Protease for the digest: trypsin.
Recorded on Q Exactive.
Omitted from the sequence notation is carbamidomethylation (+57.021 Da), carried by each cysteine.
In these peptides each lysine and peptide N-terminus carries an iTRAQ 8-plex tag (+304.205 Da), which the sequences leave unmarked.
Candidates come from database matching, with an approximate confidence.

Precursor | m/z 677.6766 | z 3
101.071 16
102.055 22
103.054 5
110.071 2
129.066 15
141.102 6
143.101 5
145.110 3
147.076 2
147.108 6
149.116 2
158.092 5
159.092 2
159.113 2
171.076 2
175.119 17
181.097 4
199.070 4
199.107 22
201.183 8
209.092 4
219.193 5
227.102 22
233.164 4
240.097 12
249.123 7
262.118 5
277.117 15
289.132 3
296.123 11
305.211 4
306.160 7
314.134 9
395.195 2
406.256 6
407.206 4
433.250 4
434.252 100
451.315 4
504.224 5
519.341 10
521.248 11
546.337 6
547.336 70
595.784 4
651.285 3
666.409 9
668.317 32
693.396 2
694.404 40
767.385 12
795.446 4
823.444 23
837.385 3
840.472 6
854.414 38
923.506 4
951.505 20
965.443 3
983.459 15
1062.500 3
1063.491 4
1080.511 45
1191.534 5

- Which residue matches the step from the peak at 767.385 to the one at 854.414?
  Spacing 87.029 -> serine (S), residue mass 87.032.

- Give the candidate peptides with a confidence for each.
  EIFEQPESVFNTMR
Certainty: 99%

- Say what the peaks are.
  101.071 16 immonium Q
102.055 22 immonium E
103.054 5 n/a
110.071 2 n/a
129.066 15 n/a
141.102 6 n/a
143.101 5 n/a
145.110 3 n/a
147.076 2 n/a
147.108 6 n/a
149.116 2 n/a
158.092 5 y1-NH3
159.092 2 n/a
159.113 2 n/a
171.076 2 n/a
175.119 17 y1
181.097 4 n/a
199.070 4 n/a
199.107 22 internal PE-CO
201.183 8 n/a
209.092 4 internal PE-H2O
219.193 5 n/a
227.102 22 internal PE
233.164 4 n/a
240.097 12 n/a
249.123 7 internal FE-CO
262.118 5 internal FN
277.117 15 internal FE
289.132 3 y2-NH3
296.123 11 internal PES-H2O
305.211 4 tag ion
306.160 7 y2
314.134 9 internal PES
395.195 2 n/a
406.256 6 a1
407.206 4 y3
433.250 4 n/a
434.252 100 b1
451.315 4 n/a
504.224 5 y4-NH3
519.341 10 a2
521.248 11 y4
546.337 6 n/a
547.336 70 b2
595.784 4 y10-H2O²⁺
651.285 3 y5-NH3
666.409 9 a3
668.317 32 y5
693.396 2 n/a
694.404 40 b3
767.385 12 y6
795.446 4 n/a
823.444 23 b4
837.385 3 y7-NH3
840.472 6 n/a
854.414 38 y7
923.506 4 a5
951.505 20 b5
965.443 3 y8-H2O
983.459 15 y8
1062.500 3 y9-H2O
1063.491 4 y9-NH3
1080.511 45 y9
1191.534 5 y10-NH3